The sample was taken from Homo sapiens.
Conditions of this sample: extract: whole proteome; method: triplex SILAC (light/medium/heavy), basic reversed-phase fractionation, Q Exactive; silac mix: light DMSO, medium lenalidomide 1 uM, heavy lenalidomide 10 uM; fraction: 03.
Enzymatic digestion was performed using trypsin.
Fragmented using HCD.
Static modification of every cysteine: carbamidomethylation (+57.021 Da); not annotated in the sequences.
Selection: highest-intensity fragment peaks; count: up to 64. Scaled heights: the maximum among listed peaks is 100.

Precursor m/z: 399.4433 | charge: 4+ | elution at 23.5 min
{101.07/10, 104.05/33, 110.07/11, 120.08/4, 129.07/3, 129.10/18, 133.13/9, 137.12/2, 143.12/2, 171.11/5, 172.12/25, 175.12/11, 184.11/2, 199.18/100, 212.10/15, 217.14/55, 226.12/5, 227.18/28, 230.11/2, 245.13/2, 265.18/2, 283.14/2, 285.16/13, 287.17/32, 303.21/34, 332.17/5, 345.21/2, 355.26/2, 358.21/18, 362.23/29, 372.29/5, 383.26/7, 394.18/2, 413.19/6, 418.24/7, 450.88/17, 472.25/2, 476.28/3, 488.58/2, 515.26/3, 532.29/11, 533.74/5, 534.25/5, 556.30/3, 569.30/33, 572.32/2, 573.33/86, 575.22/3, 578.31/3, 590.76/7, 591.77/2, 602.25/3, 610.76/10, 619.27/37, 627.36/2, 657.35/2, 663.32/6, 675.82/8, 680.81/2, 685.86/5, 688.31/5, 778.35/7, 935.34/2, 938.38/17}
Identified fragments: 175.12: y1 +R; 303.21: y2 +K; 418.24: y3 +D; 532.29: y4 +N; 663.32: y5 +M; 332.17: y5^2; 778.35: y6 +D; 938.38: y7 +C; 533.74: y8^2 +K; 590.76: y9^2 +N; 394.18: y9^3; 619.27: y10^2 +G; 413.19: y10^3; 675.82: y11^2 +L; 450.88: y11^3; 488.58: y12^3 +I; 245.13: b2 +MI; 515.26: y4-NH3; 610.76: y10-NH3^2; 217.14: a2; 285.16: int. LGN; 104.05: immonium M; 534.25: y8^2 iso1
Assignment: MILGNKCDMNDKR (prob. 99%)
Modifications: only the fixed ones
Formula: C63H111N21O21S3
Error: +1.0 ppm
Share of listed intensity explained: 38%
Backbone bonds with an ion: 12 of 12
From protein: Ras-related protein Rab-8B (RAB8B, Q92930)
Position in protein: 117-129
Species: Homo sapiens
Residues the ladder does not order: none